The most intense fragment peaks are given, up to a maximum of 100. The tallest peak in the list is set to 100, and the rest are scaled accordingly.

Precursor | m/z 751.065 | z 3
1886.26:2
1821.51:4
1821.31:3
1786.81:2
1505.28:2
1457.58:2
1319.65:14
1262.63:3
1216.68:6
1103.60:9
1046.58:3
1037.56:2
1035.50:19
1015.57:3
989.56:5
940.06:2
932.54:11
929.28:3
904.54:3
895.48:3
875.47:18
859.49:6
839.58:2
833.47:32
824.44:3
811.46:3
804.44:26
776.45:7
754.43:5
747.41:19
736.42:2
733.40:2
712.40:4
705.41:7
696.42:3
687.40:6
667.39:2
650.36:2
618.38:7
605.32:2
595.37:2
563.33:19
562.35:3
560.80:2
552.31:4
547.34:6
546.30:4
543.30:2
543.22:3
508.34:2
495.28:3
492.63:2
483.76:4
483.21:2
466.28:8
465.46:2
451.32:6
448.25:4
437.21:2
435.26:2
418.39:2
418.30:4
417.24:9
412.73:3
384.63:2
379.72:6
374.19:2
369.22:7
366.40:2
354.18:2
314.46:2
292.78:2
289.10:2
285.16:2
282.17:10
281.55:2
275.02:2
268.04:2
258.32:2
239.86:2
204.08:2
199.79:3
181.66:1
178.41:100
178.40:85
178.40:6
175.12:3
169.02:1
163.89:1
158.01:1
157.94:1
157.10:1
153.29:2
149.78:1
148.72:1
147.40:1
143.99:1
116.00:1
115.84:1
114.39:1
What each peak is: b6 (833.47) | y8 (804.44) | y5 (563.33) | y7 (747.41) | y10 (1035.50) | y9 (875.47) | y14 (1319.65) | b7 (932.54) | y5(2+) (282.17) | b10 (1103.60) | y4 (466.28) | b4 (705.41) | y3 (369.22) | b5 (776.45) | b3 (618.38) | b2 (547.34) | b4-H2O (687.40) | b11 (1216.68) | b8 (989.56) | b1 (418.30) | y5-NH3 (546.30) | b9 (1046.58) | y1 (175.12) | y13 (1262.63) | a7 (904.54) | y6 (650.36) | internal AGVG (285.16) | internal C(+57.02)AG (289.10) | internal GV (157.10)
Possible sequences:
#1 (+304.21)-IEASAGVGGGLC(+57.02)AGPSPPPPR [0.99]
Elemental formula: C91[13C]7H160N26[15N]2O30S; Calculated monoisotopic mass: 2250.1751 Da; Backbone bonds with an ion: 19 of 20; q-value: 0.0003; Protein's organism: Homo sapiens; Stretches of unproven order: none

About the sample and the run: The sample is from Homo sapiens. Proteolytic enzyme: trypsin. The measurements used Orbitrap Fusion Lumos as the mass spectrometer and HCD for fragmentation.